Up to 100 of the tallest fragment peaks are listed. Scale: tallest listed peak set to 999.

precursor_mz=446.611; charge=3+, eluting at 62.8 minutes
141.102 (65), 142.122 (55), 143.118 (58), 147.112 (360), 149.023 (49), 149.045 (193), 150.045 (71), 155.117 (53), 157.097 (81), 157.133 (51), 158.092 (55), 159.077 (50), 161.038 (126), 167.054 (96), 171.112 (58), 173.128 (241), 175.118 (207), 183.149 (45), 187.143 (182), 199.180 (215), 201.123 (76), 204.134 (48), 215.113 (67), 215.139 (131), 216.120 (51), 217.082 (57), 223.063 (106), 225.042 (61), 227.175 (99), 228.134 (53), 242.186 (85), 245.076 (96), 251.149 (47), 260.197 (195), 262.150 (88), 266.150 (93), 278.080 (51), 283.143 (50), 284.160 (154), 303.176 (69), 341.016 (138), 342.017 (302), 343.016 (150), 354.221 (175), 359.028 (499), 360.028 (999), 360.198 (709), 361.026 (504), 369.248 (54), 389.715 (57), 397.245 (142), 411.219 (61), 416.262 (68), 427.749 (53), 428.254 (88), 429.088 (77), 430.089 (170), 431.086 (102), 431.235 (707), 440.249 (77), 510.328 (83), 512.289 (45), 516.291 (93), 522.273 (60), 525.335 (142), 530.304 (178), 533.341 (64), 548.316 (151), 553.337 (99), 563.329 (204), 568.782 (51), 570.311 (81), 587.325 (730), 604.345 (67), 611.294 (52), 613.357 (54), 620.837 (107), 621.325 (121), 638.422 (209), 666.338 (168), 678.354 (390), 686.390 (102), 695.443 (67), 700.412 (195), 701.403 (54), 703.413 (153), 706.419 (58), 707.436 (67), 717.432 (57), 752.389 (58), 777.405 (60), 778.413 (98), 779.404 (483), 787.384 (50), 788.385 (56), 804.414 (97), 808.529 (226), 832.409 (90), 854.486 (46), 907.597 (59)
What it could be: {"LKPSVIIGVAGAGR": "secure, 99%"}
Backbone bonds with an ion: 9 of 13
From protein: Malic enzyme (Me2, A0A9J7FCB0)
Position in protein: 466-479
Taxon: Cricetulus griseus
Peak labels:
- 175.118: y1
- 303.176: y3
- 360.198: y4
- 431.235: y5
- 216.120: y5²⁺
- 530.304: y6
- 587.325: y7
- 700.412: y8
- 242.186: b2
- 525.335: b5
- 638.422: b6
- 808.529: b8
- 907.597: b9
- 158.092: y1-NH3
- 215.113: y2-NH3
- 228.134: internal GVA
- 266.150: internal PSV-H2O
- 284.160: internal PSV
- 397.245: internal PSVI
- 510.328: internal PSVII

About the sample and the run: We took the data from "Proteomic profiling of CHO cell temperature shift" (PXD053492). Organism of origin: Cricetulus griseus. Conditions of this sample: strain: CHO-K1 (monoclonal antibody producing); material: cells; medium: SFM-II; treatment: temperature shift to 31 °C. Digestion of the proteins employed trypsin. The peptide ions were fragmented by HCD; the mass spectrometer was Orbitrap Eclipse.